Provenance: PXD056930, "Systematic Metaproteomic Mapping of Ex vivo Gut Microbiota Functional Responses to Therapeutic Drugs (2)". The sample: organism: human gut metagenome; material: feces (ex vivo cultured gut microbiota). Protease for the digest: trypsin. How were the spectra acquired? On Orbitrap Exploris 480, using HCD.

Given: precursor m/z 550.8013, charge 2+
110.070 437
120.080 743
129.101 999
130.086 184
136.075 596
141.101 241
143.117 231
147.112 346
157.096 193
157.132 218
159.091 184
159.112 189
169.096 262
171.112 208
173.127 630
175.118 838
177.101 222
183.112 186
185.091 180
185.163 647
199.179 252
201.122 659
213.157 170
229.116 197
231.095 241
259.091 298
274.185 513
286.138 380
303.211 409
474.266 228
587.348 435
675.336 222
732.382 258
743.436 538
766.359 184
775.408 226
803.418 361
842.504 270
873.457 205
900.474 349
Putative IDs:
#1 EEVGVLEAVR (confidence 99%)
Modified residues: none
Elemental formula: C47H81N13O17
Precursor mass error: +0.6 ppm
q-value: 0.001
Precursor neutral mass: 1099.588 Da
Peak annotations: [(175.118, "y1"), (743.436, "y7"), (274.185, "y2"), (587.348, "y5"), (286.138, "int EVG"), (259.091, "b2"), (842.504, "y8"), (231.095, "a2"), (474.266, "y4")]